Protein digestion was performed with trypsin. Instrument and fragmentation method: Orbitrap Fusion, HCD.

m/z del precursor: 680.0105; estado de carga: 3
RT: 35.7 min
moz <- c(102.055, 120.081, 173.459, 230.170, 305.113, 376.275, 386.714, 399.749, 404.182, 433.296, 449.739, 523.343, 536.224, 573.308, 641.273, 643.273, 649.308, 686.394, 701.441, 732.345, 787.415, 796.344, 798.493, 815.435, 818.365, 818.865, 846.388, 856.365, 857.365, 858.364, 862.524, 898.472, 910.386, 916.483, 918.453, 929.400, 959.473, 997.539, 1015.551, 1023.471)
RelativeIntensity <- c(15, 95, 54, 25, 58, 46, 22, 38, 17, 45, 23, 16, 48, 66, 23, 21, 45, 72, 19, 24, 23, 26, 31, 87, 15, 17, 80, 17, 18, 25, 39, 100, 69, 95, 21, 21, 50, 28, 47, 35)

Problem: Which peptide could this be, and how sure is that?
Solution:
* [+229.1629]-IDDIETVINM[+15.9949]LC[+57.0215]NSR - almost certain

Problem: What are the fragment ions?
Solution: b6-H2O = 898.472; b6 = 916.483; b5 = 815.435; y7-CH4SO = 846.388; b4 = 686.394; y7 = 910.386; b3 = 573.308; y8-CH4SO = 959.473; y4 = 536.224; b7 = 1015.551; y5 = 649.308; y8 = 1023.471; b7-H2O = 997.539; y6 = 796.344; cleaved tag = 230.170; y6-CH4SO = 732.345; imm E = 102.055

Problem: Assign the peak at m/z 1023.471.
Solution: It is y8 at m/z 1023.471: the last 8 residues (INMLCNSR), charge 1+.

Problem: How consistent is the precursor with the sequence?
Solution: By calculation the m/z is 680.0097, which means an error of +1.1 ppm.

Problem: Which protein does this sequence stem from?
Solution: Sperm equatorial segment protein 1 (SPESP1, Q6UW49), residues 293 to 307.